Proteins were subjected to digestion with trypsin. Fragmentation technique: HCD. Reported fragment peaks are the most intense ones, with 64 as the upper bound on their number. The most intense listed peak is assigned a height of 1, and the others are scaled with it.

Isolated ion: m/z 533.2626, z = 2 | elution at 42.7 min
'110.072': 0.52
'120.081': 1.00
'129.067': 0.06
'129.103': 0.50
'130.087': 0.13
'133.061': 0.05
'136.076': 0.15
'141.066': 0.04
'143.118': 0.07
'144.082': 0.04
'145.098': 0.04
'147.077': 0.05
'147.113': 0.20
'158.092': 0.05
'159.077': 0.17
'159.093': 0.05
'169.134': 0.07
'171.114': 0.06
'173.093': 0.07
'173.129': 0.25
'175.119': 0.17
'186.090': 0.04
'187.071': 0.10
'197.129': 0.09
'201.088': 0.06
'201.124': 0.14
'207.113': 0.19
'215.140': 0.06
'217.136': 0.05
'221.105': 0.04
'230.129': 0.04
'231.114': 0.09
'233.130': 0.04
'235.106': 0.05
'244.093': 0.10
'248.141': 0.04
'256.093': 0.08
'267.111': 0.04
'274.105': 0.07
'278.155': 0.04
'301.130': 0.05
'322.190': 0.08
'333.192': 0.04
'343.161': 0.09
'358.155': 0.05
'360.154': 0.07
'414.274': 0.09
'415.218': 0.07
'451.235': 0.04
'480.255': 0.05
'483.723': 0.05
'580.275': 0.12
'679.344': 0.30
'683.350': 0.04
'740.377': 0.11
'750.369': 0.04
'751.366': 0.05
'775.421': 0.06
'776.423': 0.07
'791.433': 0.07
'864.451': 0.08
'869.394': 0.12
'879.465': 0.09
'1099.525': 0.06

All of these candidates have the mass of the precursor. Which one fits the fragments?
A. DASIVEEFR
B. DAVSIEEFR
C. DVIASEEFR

Pick A, DASIVEEFR. Count the b and y ions that match: 8 for A, 6 for B and 4 for C.

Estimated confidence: very high, 99%
Labelled peaks:
- 120.081: F immonium
- 679.344: y5
- 159.077: a2
- 175.119: y1
- 580.275: y4
- 187.071: b2
- 879.465: y7
- 322.190: y2
- 256.093: b3-H2O
- 274.105: b3
- 158.092: y1-NH3
- 451.235: y3